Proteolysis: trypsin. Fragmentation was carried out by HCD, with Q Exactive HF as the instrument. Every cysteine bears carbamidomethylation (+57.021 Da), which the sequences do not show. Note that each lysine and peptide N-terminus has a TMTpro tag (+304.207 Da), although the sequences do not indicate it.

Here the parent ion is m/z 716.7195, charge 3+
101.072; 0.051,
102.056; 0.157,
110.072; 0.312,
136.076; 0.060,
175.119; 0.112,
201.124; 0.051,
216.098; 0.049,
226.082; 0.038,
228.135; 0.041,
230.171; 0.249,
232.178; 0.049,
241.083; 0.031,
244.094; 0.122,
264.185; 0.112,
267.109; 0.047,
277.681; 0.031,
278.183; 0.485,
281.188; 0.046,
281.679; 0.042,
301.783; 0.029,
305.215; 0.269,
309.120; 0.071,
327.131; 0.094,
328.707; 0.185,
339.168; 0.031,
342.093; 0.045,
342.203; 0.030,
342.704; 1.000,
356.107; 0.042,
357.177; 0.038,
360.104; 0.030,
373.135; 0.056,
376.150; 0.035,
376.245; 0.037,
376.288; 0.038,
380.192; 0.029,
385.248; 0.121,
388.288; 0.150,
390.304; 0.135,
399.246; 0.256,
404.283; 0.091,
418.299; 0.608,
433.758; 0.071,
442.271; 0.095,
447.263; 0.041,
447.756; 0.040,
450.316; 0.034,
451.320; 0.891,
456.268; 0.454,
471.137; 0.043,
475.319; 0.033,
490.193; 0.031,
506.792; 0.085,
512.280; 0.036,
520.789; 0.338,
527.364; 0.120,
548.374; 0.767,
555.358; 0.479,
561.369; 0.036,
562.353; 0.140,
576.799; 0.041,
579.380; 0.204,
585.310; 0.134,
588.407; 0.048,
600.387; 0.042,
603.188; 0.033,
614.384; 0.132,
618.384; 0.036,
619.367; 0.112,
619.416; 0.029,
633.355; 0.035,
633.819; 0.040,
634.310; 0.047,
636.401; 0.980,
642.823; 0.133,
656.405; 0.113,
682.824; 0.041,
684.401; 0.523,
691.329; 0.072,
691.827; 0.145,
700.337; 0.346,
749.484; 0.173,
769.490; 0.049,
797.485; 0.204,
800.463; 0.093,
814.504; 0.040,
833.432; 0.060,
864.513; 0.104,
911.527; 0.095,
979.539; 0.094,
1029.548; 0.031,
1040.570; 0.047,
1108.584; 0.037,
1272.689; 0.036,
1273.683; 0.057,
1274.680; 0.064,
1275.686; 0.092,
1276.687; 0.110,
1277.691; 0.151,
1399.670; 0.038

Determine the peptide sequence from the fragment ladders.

Taking the precursor at m/z 716.7195 with its charge of 3+, we get a neutral mass of 2147.137 Da.

From a start of water plus a proton (19.018), the y ions read from the C-terminal end:
y1 451.320: +432.302 = K(+304.21)
y2 579.380: +128.060 = Q
y3 636.401: +57.021 = G
y4 749.484: +113.083 = L/I
y5 864.513: +115.029 = D
y6 979.539: +115.026 = D
y7 1108.584: +129.045 = E
Delta mass, final y ion to intact peptide (MH+): 1039.56 = residues not identified by this step

Series: b; read from: N-terminus; start: a proton (1.007):
b1 418.299: +417.292 = L/I with the terminal +304.21
b2 555.358: +137.059 = H
b3 684.401: +129.043 = E
b4 797.485: +113.084 = L/I
b5 911.527: +114.042 = N
b6 1040.570: +129.043 = E
b 1399.670: +359.100 = residues not identified by this step

Assigned peptide LHELNEEDDLGQK, theoretical mass 2147.136 Da. Note that the steps do not separate L from I.

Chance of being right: 99%
Ion assignments: 342.70 [b3^2] | 636.40 [y3] | 451.32 [y1] | 418.30 [b1] | 684.40 [b3] | 278.18 [b2^2] | 555.36 [b2] | 456.27 [b5^2] | 700.34 [b9^2] | 520.79 [b6^2] | 110.07 [imm. H] | 305.22 [tag ion] | 399.25 [b4^2] | 579.38 [y2] | 797.49 [b4] | 749.48 [y4] | 102.06 [imm. E] | 691.83 [b9-17^2] | 562.35 [y2-17] | 390.30 [a1] | 585.31 [b7^2] | 642.82 [b8^2] | 244.09 [internal NE] | 527.36 [a2] | 656.41 [a3] | 864.51 [y5] | 911.53 [b5] | 979.54 [y6] | 691.33 [b9-18^2] | 373.14 [internal NEE] | 101.07 [imm. Q] | 769.49 [a4] | 216.10 [internal NE-28] | 267.11 [internal HE] | 1040.57 [b6] | 634.31 [b8-17^2] | 342.09 [internal EDD-18] | 281.68 [y2-17^2] | 447.26 [b5-18^2] | 228.14 [internal LN] | 576.80 [b7-17^2] | 633.82 [b8-18^2] | 447.76 [b5-17^2] | 1399.67 [b9] | 357.18 [internal ELN] | 226.08 [internal NE-18] | 1108.58 [y7] | 561.37 [y2-18] | 512.28 [b6-17^2] | 339.17 [internal ELN-18] | 360.10 [internal EDD] | 380.19 [internal HEL]